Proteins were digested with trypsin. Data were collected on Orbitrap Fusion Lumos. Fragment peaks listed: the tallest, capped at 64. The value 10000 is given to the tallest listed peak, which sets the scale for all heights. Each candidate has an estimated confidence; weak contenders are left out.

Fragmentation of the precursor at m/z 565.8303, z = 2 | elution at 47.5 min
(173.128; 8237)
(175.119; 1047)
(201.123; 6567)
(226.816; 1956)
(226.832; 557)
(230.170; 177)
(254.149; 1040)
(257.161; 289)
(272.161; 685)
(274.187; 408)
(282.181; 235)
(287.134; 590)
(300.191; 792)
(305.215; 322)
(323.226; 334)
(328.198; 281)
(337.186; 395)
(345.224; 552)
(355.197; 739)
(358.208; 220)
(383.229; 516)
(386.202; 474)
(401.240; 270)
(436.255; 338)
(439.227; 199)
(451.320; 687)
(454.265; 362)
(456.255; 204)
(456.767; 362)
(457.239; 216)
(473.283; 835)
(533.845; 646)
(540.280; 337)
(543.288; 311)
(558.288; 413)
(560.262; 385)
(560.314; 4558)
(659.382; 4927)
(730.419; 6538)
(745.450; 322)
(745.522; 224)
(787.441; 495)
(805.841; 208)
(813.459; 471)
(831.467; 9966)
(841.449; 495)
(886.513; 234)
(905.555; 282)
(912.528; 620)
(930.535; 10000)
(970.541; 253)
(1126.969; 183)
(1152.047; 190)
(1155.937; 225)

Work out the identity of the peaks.
y1 at 175.119, y2 at 274.187, y3 at 345.224, y4 at 473.283, y5 at 560.314, y6 at 659.382, y7 at 730.419, y8 at 831.467, y9 at 930.535, b2 at 201.123, b3 at 300.191, b4 at 401.240, y2-NH3 at 257.161, y3-NH3 at 328.198, y4-NH3 at 456.255, y5-NH3 at 543.288, y8-H2O at 813.459, y9-H2O at 912.528, y9-H2O++ at 456.767, b3-H2O at 282.181, b4-H2O at 383.229, b5-H2O at 454.265, a2 at 173.128, internal VTA-H2O at 254.149, internal VTA at 272.161, internal SQA at 287.134, internal AVSQ at 386.202

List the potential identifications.
TVVTAVSQAVR
Posterior probability: 99%

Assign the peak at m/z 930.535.
The ion observed at m/z 930.535 is y9. It represents the last 9 residues (VTAVSQAVR), charge 1+.

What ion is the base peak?
m/z 930.535: y9, the last 9 residues (VTAVSQAVR), charge 1+.

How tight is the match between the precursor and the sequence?
Since the calculated m/z is 565.8300, the error works out to +0.5 ppm.

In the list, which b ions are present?
b2, b3 and b4.